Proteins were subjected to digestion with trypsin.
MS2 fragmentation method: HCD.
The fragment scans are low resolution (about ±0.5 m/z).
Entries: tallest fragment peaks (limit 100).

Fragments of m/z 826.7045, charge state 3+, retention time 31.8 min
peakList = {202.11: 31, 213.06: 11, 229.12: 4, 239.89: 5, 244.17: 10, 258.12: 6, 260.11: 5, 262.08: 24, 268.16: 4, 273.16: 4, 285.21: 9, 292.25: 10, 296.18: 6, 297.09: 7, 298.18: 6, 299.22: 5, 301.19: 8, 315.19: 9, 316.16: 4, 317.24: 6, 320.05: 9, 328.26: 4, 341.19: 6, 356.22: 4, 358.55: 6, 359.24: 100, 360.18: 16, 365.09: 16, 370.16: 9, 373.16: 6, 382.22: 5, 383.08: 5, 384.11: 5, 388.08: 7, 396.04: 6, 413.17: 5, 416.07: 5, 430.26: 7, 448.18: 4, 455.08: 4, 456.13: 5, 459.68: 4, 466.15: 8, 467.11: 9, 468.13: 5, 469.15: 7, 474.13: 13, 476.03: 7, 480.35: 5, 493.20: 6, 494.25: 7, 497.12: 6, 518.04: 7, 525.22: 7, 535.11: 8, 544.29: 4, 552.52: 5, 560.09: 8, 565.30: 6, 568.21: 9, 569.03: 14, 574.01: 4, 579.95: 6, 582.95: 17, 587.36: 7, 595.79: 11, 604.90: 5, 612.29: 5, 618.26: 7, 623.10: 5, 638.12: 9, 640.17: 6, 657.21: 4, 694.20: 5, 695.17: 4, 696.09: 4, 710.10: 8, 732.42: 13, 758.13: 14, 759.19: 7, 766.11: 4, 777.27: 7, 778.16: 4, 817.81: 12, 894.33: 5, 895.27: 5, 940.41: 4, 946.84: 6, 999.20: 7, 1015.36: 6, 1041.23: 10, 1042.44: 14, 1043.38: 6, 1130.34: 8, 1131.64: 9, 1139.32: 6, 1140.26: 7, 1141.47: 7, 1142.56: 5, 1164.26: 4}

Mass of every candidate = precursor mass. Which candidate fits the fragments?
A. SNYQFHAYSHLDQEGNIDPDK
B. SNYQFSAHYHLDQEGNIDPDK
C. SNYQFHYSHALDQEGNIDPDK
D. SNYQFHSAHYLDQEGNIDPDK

Option C. b and y ions matched: 17 for A, 17 for B, 20 for C and 18 for D.

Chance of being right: 0.99
Interpreted peaks:
- 359.24: y3
- 202.11: b2
- 262.08: y2
- 582.95: b9^2+
- 365.09: b3
- 360.18: y3 isotope
- 758.13: y7
- 474.13: y4
- 732.42: b12^2+
- 244.17: y2-18
- 1130.34: y10
- 777.27: b6
- 640.17: b5
- 1015.36: y9
- 493.20: b4
- 778.16: b6 isotope
- 940.41: b7